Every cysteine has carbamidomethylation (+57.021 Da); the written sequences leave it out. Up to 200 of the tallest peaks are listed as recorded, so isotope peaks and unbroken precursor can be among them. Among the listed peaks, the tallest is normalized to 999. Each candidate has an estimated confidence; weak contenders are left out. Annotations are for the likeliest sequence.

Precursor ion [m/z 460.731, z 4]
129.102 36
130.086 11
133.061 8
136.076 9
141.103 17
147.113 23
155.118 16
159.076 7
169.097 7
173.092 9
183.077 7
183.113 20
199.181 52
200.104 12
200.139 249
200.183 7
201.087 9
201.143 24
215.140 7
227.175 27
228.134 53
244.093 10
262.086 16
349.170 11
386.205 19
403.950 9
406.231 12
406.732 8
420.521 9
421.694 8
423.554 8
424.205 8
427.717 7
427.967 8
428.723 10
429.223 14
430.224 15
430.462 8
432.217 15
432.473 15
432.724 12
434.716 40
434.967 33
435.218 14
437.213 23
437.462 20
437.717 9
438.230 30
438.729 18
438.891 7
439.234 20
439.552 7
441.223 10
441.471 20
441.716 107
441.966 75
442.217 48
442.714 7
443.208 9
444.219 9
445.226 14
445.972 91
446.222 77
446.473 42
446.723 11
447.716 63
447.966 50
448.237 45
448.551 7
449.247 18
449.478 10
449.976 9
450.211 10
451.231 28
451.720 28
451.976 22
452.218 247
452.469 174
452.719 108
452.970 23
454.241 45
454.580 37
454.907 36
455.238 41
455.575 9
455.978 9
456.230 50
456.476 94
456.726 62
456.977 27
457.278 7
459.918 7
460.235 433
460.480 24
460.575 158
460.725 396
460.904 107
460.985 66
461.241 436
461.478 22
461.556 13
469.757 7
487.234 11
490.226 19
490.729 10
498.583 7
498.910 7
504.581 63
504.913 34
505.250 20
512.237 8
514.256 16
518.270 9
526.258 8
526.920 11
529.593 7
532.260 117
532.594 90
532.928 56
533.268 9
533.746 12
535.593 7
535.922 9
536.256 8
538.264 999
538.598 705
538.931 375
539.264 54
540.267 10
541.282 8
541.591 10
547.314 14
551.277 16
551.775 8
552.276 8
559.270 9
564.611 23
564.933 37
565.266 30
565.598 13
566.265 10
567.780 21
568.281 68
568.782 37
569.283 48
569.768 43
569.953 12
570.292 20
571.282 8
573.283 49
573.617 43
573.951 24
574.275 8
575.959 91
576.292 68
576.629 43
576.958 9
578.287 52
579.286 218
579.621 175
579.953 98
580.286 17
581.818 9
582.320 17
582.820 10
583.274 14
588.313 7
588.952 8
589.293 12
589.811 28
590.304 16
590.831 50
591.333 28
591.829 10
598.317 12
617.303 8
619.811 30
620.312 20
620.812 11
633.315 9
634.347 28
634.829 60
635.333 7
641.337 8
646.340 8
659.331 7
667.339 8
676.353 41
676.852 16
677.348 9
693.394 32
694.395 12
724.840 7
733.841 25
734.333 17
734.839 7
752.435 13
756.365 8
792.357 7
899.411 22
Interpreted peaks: 147.11 -> y1 +K | 349.17 -> y3 +SD | 448.24 -> y4 +V | 547.31 -> y5 +V | 634.35 -> y6 +S | 386.21 -> y7 2+ +H | 487.23 -> y9 2+ +SD | 551.28 -> y10 2+ +K | 619.81 -> y11 2+ +H | 676.35 -> y12 2+ +I | 451.23 -> y12 3+ | 756.37 -> y13 2+ +C | 504.58 -> y13 3+ | 538.26 -> y14 3+ +T | 403.95 -> y14 4+ | 575.96 -> y15 3+ +I | 432.22 -> y15 4+ | 228.13 -> b2 +NI | 129.10 -> y1-H2O | 130.09 -> y1-NH3 | 430.22 -> y4-H2O | 434.72 -> y8-H2O 2+ | 667.34 -> y12-H2O 2+ | 526.26 -> b9-H2O 2+ | 200.14 -> a2 | 456.23 -> parent-H2O 4+ | 456.48 -> parent-NH3 4+ | 215.14 -> IT internal | 262.09 -> TC internal | 201.14 -> a2 isotope | 435.22 -> y8-H2O 2+ isotope | 456.73 -> parent-NH3 4+ isotope | 456.98 -> parent-NH3 4+ 2nd isotope | 504.91 -> y13 3+ isotope | 505.25 -> y13 3+ 2nd isotope | 538.60 -> y14 3+ isotope | 538.93 -> y14 3+ 2nd isotope | 539.26 -> y14 3+ 3rd isotope | 551.78 -> y10 2+ isotope | 552.28 -> y10 2+ 2nd isotope | 576.29 -> y15 3+ isotope | 576.63 -> y15 3+ 2nd isotope | 576.96 -> y15 3+ 3rd isotope | 620.31 -> y11 2+ isotope | 620.81 -> y11 2+ 2nd isotope | 676.85 -> y12 2+ isotope | 677.35 -> y12 2+ 2nd isotope
Plausible peptides: {"NITCIHKSDHSVVSDK": "99%"}
Modifications: only the fixed ones; Elemental formula: C76H126N24O27S; Observed mass: 1838.895 Da

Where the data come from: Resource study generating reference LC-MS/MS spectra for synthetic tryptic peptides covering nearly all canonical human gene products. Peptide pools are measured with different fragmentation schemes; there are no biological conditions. Sample conditions: run type: standard. Fragmentation: HCD. The peptides are synthetic standards.